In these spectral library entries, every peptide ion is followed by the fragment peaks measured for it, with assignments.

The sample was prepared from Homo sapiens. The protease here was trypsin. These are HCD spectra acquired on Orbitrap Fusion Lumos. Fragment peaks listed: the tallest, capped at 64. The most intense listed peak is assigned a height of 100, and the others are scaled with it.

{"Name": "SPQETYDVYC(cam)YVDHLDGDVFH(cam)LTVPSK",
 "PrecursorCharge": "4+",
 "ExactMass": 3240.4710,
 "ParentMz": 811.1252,
 "m_z": [110.071, 120.081, 129.102, 130.086, 133.043, 136.076, 147.113, 157.097, 167.093, 185.092, 187.108, 213.087, 226.119, 230.114, 234.145, 237.124, 258.109, 265.117, 279.098, 295.140, 313.151, 313.187, 324.101, 331.198, 342.130, 355.161, 378.166, 380.146, 388.219, 419.743, 430.266, 442.194, 491.177, 525.231, 531.314, 543.244, 620.220, 644.399, 698.246, 760.850, 774.702, 775.036, 785.368, 789.619, 789.869, 821.334, 838.479, 868.934, 869.439, 903.392, 918.471, 920.399, 937.914, 946.914, 987.447, 987.949, 996.451, 1000.002, 1000.502, 1080.022, 1161.549, 1211.581, 1268.596, 1371.692],
 "abundance": [16, 9, 14, 12, 6, 51, 19, 40, 20, 28, 6, 7, 24, 7, 15, 24, 11, 7, 14, 10, 12, 10, 9, 100, 7, 15, 9, 24, 6, 7, 10, 19, 8, 7, 15, 8, 8, 19, 9, 7, 6, 11, 8, 13, 12, 10, 9, 8, 12, 6, 9, 9, 7, 7, 7, 13, 7, 9, 13, 13, 21, 10, 10, 7],
 "ion": ["imm(H)", "imm(F)", "y_1-H2O", "y_1-NH3", "imm(C(cam))", "imm(Y)", "y_1", "a_2", "", "b_2", "", "", "PQ internal", "QE-CO internal", "y_2", "TY-CO internal", "QE internal", "TY internal", "YD internal", "b_3-H2O", "b_3", "y_3-H2O", "YC(cam) internal", "y_3", "", "PQE internal", "YDV internal", "TYD internal", "", "y_7^2", "y_4", "b_4", "", "b_5-H2O", "y_5", "b_5", "", "y_6", "", "", "y_19^3", "y_19^3 13C", "", "", "", "b_7", "y_7", "y_15^2", "y_15^2 13C", "", "y_16^2", "b_8", "", "", "", "", "", "y_17^2", "y_17^2 13C", "y_18^2", "y_19^2", "", "y_21^2", "y_12"]}
Match probability: 0.90

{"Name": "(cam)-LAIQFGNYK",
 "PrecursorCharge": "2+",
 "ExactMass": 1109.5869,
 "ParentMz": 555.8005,
 "m_z": [110.071, 120.081, 129.102, 136.076, 143.118, 147.113, 169.134, 171.077, 175.119, 197.129, 199.108, 201.124, 214.155, 226.119, 227.103, 229.119, 233.165, 241.130, 242.150, 244.129, 254.114, 255.145, 261.156, 272.124, 284.160, 310.140, 310.176, 319.140, 328.150, 348.120, 366.130, 392.197, 424.221, 443.178, 454.237, 456.258, 481.241, 484.252, 527.283, 528.264, 537.268, 539.296, 593.233, 603.328, 613.310, 628.310, 631.321, 642.292, 647.824, 670.352, 684.373, 712.379, 738.358, 739.346, 756.369, 757.311, 766.389, 785.417, 794.384, 850.370, 869.453, 884.483, 925.418, 940.490],
 "abundance": [7, 21, 12, 53, 100, 7, 6, 8, 6, 9, 8, 7, 70, 5, 21, 4, 10, 6, 50, 7, 5, 5, 14, 7, 7, 7, 8, 4, 27, 7, 4, 10, 8, 8, 4, 7, 17, 22, 10, 5, 15, 4, 4, 11, 8, 36, 36, 10, 5, 4, 5, 10, 8, 19, 25, 17, 19, 8, 32, 9, 52, 5, 5, 30],
 "ion": ["", "imm(F)", "y_1-H2O", "imm(Y)", "a_1", "y_1", "", "", "", "", "", "", "a_2", "", "", "", "", "", "b_2", "", "", "", "", "", "", "", "y_2", "FGN internal", "", "", "", "", "y_3", "", "", "", "y_4", "", "", "", "", "", "", "", "", "y_5", "", "", "", "b_6-NH3", "", "", "", "y_6-NH3", "y_6", "", "", "", "", "", "y_7", "", "", "y_8"]}
Match probability: 0.85